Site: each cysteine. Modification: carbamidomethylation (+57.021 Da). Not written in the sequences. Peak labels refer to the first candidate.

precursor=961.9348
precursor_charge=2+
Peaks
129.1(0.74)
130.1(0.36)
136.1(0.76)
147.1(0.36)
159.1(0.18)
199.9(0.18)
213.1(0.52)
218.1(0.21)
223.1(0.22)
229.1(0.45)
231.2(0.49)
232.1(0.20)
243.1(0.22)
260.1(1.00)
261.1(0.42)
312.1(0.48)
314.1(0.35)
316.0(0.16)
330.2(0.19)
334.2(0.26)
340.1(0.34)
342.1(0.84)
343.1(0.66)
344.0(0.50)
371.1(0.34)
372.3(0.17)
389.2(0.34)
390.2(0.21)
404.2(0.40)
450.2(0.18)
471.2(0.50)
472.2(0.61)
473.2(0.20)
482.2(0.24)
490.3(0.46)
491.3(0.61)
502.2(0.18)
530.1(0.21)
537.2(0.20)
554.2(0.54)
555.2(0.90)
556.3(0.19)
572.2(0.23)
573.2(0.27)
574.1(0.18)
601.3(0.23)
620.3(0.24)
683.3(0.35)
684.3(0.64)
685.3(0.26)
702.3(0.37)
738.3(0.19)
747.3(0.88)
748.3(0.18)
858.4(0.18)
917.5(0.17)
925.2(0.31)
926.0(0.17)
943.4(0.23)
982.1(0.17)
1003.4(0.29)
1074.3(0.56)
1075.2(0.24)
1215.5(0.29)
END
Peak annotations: 147.1: y1 | 218.1: y2 | 404.2: y3 | 747.3: y6 | 1003.4: y9 | 502.2: y9 2+ | 1074.3: y10 | 573.2: y11 2+ | 129.1: y1-H2O | 858.4: y7-NH3 | 334.2: b3-H2O | 136.1: Imm-Y | 159.1: Imm-W | 748.3: y6 iso1 | 1075.2: y10 iso1
Putative IDs:
#1 TSYSPGGQAAGAQPDMWAK | 0.90
Elemental formula: C83H123N23O28S | Theoretical neutral mass: 1921.8629 Da | Mass error: -4.1 ppm | Explained intensity: 25% | Cleavages seen: 7 of 18 | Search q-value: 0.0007

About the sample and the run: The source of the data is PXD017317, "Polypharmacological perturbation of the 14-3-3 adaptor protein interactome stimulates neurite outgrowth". Sample from Rattus norvegicus. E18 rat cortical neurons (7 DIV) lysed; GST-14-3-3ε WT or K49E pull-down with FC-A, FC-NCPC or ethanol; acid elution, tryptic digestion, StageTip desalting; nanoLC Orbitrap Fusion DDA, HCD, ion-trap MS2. Sample conditions: material: cortical neuron lysate; time: 7 days in vitro; extract: GST-14-3-3 epsilon pull-down. The digest was prepared with trypsin. These spectra were measured on Orbitrap Fusion. Fragment tolerance: 0.5 m/z.